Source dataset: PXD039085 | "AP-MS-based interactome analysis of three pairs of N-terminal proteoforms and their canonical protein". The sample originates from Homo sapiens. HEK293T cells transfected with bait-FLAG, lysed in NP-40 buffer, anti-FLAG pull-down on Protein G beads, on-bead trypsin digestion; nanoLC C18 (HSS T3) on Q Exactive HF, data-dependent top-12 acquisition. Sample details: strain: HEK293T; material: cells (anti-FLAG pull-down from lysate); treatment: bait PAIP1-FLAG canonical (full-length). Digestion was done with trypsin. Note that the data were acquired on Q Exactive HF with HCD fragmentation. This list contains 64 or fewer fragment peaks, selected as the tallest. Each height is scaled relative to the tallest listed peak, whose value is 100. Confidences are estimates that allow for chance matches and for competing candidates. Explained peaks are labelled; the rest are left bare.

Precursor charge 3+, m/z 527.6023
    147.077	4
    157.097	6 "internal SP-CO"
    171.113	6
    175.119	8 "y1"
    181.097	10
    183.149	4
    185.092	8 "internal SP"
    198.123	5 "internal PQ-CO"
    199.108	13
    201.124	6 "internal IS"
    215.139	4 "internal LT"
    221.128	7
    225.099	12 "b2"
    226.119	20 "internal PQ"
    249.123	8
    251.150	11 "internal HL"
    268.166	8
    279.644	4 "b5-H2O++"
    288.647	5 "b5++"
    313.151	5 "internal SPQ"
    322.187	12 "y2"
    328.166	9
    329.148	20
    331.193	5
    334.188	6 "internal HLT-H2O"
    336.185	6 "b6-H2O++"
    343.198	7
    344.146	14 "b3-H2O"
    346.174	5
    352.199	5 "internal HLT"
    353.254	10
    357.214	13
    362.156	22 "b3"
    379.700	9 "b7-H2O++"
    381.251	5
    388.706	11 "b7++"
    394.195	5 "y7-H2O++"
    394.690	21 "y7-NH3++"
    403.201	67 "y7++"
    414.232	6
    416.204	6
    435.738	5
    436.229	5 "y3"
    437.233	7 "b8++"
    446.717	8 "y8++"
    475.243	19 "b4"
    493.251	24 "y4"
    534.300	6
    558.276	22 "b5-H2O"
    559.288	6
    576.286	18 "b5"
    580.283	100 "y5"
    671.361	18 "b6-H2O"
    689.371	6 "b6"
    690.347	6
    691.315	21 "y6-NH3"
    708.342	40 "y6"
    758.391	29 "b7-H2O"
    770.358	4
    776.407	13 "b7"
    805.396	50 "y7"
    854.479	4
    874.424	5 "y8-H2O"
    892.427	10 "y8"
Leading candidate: SHHLTISPQSGNFR, very strong
Modified residues: none | Chemical formula: C68H105N23O21 | Calculated monoisotopic mass: 1579.7855 Da | Error: -0.3 ppm | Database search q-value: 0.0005 | Source protein: Polyadenylate-binding protein-interacting protein 1 (PAIP1, Q9H074) | Residues: 226-239 | Protein's organism: Homo sapiens | Order taken from the database: S1-H2